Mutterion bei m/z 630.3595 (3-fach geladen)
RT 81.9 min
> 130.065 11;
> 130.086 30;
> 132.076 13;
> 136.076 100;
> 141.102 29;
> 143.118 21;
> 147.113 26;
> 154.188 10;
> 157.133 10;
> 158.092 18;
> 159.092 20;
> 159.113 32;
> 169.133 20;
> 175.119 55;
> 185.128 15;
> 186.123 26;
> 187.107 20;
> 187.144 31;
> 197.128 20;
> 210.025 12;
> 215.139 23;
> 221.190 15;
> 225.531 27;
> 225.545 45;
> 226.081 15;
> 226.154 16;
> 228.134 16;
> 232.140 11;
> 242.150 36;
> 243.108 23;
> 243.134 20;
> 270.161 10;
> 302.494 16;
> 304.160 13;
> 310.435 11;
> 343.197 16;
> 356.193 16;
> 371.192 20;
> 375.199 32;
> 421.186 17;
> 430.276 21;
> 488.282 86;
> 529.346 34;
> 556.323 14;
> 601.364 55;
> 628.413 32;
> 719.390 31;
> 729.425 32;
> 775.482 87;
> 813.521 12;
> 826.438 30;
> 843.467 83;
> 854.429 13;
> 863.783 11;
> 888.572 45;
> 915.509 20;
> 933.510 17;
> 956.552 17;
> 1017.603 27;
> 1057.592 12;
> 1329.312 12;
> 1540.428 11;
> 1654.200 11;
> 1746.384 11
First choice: [Carbamidomethyl]-KLWAYLTINQLLAER
Posterior probability: 0.80
Other candidates: K[Carbamidomethyl]LWAYLTINQLLAER 0.10
Same sequence; the site is what is uncertain.
Protein: Inter-alpha-trypsin inhibitor heavy chain H2 (ITIH2, P19823)
Peak labels, assuming the first:
imm. Y 136.076
b2-H2O²⁺ 141.102
internal LA-CO 157.133
y1-NH3 158.092
imm. W 159.092
y1 175.119
internal LA 185.128
b1 186.123
internal LT-CO 187.144
internal LT-H2O 197.128
internal LT 215.139
internal IN 228.134
internal QL 242.150
internal NQ 243.108
y2 304.160
internal INQ 356.193
y3 375.199
internal WAY 421.186
y4 488.282
b4 556.323
y5 601.364
b5 719.390
y6 729.425
y7-NH3 826.438
y7 843.467
b7-H2O 915.509
b7 933.510
y8 956.552
y9 1057.592

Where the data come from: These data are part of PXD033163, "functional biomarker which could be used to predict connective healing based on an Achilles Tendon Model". Species: Homo sapiens. Experimental condition: material: Achilles tendon biopsy; clinical group: acute Achilles tendon rupture; method: C18 nanoLC, Q Exactive HF, data-dependent HCD. Proteins were subjected to digestion with trypsin. MS/MS fragmentation: HCD.